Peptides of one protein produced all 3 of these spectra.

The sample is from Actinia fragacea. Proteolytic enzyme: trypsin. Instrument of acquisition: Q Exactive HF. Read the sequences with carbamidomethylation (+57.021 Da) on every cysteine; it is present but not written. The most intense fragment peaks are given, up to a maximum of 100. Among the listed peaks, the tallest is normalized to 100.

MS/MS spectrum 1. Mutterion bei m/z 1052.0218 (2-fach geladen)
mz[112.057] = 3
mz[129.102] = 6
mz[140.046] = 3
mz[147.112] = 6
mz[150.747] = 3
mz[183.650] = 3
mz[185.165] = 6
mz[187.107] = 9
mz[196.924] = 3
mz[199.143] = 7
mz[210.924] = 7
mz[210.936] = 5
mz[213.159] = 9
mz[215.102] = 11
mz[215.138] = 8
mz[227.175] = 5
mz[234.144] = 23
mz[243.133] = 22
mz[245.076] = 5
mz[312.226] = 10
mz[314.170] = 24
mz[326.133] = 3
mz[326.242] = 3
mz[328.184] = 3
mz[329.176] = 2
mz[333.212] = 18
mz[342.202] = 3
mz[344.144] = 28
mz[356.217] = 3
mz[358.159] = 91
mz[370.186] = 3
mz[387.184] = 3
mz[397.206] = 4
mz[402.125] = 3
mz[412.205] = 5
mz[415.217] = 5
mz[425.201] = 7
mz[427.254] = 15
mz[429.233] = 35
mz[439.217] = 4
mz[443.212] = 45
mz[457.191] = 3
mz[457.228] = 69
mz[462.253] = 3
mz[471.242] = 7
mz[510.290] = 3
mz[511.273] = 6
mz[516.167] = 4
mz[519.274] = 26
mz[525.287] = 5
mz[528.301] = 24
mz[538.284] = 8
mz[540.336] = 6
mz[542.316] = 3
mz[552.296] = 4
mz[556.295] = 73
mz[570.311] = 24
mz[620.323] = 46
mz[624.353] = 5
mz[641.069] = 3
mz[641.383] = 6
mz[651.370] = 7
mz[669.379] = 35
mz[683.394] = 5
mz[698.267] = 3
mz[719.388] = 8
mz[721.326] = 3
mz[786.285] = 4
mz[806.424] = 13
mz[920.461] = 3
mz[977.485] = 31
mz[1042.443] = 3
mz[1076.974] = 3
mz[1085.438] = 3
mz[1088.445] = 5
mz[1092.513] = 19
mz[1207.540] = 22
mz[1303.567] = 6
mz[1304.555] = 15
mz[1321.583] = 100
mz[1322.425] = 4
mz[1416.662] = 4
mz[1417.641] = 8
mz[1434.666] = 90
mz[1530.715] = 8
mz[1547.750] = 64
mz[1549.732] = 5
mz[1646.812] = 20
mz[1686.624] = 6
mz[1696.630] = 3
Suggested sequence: IEDVVIINDDGNSVTGEVSK
Certainty: 0.99
Fragment ions: 129.102: y1-H2O, 147.112: y1, 185.165: VI-CO internal, 187.107: SV internal, 199.143: VV internal, 213.159: VI internal, 215.102: DV internal, 215.138: a2, 227.175: II internal, 234.144: y2, 243.133: b2, 245.076: ED internal, 312.226: VVI internal, 314.170: DVV internal, 326.133: EDV-H2O internal, 326.242: VII internal, 333.212: y3, 344.144: EDV internal, 358.159: b3, 387.184: VTGE internal, 402.125: NDDG internal, 427.254: DVVI internal, 429.233: a4, 439.217: b4-H2O, 443.212: EDVV internal, 457.228: b4, 462.253: y4, 519.274: y5, 528.301: a5, 538.284: b5-H2O, 556.295: b5, 620.323: y6, 641.383: a6, 651.370: b6-H2O, 669.379: b6, 719.388: y7, 806.424: y8, 920.461: y9, 977.485: y10, 1092.513: y11, 1207.540: y12, 1303.567: y13-H2O, 1304.555: y13-NH3, 1321.583: y13, 1416.662: y14-H2O, 1417.641: y14-NH3, 1434.666: y14, 1530.715: y15-NH3, 1547.750: y15, 1646.812: y16

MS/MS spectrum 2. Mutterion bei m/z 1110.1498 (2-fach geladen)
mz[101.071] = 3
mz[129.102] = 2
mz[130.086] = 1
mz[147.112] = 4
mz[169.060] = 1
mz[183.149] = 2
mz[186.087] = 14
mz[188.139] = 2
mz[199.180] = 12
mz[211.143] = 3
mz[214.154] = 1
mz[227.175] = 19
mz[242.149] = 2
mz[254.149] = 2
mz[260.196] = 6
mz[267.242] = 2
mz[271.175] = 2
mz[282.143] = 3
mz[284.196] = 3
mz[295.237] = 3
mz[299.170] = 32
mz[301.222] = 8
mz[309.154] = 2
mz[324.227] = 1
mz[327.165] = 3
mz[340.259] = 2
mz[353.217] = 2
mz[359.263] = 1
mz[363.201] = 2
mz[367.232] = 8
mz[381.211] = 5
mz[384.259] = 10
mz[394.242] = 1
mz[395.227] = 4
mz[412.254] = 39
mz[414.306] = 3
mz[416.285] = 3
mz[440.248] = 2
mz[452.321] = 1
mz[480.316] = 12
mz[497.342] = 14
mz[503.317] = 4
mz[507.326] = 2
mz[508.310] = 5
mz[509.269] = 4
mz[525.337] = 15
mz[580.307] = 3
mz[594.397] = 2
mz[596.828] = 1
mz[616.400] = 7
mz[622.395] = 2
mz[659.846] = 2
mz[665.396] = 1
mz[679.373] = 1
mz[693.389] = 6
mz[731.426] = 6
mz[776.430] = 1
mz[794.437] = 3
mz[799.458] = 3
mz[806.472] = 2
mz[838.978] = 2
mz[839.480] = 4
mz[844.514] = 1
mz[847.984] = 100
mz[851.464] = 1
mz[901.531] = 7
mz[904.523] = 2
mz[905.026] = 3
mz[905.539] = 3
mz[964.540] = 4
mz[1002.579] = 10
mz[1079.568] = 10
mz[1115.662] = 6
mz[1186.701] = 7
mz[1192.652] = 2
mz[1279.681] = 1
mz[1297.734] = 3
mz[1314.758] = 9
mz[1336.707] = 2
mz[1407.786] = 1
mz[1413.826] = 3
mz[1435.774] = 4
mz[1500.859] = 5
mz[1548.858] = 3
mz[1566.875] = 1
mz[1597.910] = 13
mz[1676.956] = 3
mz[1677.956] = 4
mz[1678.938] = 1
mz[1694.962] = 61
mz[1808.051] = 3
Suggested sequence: LIGQLPPSVQALTGIDLSGVLK
Certainty: 0.99
Fragment ions: 101.071: imm Q, 129.102: y1-H2O, 130.086: y1-NH3, 147.112: y1, 183.149: LP-CO internal, 186.087: GQ internal, 199.180: a2, 211.143: LP internal, 214.154: QL-CO internal, 227.175: b2, 242.149: QL internal, 260.196: y2, 282.143: PPS internal, 284.196: b3, 299.170: IGQ internal, 359.263: y3, 381.211: PPSV internal, 384.259: a4, 394.242: b4-H2O, 395.227: b4-NH3, 412.254: b4, 416.285: y4, 497.342: a5, 503.317: y5, 507.326: b5-H2O, 508.310: b5-NH3, 509.269: PPSVQ internal, 525.337: b5, 580.307: PPSVQA internal, 594.397: a6, 616.400: y6, 622.395: b6, 731.426: y7, 799.458: y16(2+), 806.472: b8, 838.978: y17-H2O(2+), 839.480: y17-H2O(2+) isotope, 844.514: y8, 847.984: y17(2+), 901.531: y9, 904.523: y18(2+), 905.026: y18(2+) isotope, 905.539: b9, 1002.579: y10, 1115.662: y11, 1186.701: y12, 1297.734: y13-NH3, 1314.758: y13, 1413.826: y14, 1500.859: y15, 1597.910: y16, 1676.956: y17-H2O, 1677.956: y17-H2O isotope, 1694.962: y17, 1808.051: y18

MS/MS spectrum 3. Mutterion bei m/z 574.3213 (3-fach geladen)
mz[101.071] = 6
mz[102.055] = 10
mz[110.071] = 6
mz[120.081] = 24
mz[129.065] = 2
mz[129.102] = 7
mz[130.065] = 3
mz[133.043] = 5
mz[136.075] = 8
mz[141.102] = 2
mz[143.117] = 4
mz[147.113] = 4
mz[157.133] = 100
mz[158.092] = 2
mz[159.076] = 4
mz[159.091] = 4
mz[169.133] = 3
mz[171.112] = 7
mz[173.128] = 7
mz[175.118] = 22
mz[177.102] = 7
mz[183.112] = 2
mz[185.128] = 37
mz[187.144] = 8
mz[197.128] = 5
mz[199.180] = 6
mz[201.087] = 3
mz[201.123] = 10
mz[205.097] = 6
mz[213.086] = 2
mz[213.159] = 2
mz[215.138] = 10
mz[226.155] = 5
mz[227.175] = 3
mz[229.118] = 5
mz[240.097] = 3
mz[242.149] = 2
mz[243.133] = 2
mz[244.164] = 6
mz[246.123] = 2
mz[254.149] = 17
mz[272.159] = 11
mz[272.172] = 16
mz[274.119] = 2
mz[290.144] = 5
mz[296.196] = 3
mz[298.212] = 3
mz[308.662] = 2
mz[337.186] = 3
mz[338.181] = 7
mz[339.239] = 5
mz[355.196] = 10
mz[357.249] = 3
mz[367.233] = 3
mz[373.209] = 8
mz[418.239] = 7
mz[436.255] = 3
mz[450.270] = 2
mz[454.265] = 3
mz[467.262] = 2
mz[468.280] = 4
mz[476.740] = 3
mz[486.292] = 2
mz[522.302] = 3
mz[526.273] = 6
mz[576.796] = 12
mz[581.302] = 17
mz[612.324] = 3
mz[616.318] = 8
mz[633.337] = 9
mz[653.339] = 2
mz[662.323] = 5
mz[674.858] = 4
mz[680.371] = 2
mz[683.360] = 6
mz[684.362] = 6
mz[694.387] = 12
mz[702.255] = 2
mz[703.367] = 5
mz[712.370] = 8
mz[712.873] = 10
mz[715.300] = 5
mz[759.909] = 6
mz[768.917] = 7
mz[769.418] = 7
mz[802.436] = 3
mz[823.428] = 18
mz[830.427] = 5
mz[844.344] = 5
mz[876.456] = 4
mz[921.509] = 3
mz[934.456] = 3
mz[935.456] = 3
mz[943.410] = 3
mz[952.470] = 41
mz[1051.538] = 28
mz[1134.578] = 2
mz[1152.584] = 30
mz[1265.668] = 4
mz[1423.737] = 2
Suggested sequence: AILGTLTVEEIYKDR
Certainty: 0.99
Fragment ions: 102.055: imm E, 136.075: imm Y, 143.117: LG-CO internal, 157.133: a2, 158.092: y1-NH3, 159.076: GT internal, 171.112: LG internal, 173.128: TV-CO internal, 175.118: y1, 183.112: TV-H2O internal, 185.128: b2, 187.144: TL-CO internal, 197.128: TL-H2O internal, 199.180: IL-CO internal, 201.123: TV internal, 215.138: TL internal, 227.175: IL internal, 229.118: VE internal, 243.133: EI internal, 254.149: LGT-H2O internal, 272.159: LGT internal, 290.144: y2, 298.212: b3, 373.209: GTLT internal, 418.239: y3, 476.740: y7(2+), 526.273: y8(2+), 576.796: y9(2+), 581.302: y4, 633.337: y10(2+), 674.858: y11-H2O(2+), 694.387: y5, 703.367: y12-H2O(2+), 712.370: y12(2+), 712.873: y12(2+) isotope, 759.909: y13-H2O(2+), 768.917: y13(2+), 769.418: y13(2+) isotope, 823.428: y6, 934.456: y7-H2O, 935.456: y7-H2O isotope, 952.470: y7, 1051.538: y8, 1134.578: y9-H2O, 1152.584: y9, 1265.668: y10, 1423.737: y12

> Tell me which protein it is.
Flotillin-2a-like (LOC116288931, A0A6P8H8U5, Actinia tenebrosa).

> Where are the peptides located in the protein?
AILGTLTVEEIYKDR (113-127), IEDVVIINDDGNSVTGEVSK (378-397), LIGQLPPSVQALTGIDLSGVLK (398-419).

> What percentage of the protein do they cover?
Together they cover 57 out of 427 residues (13%).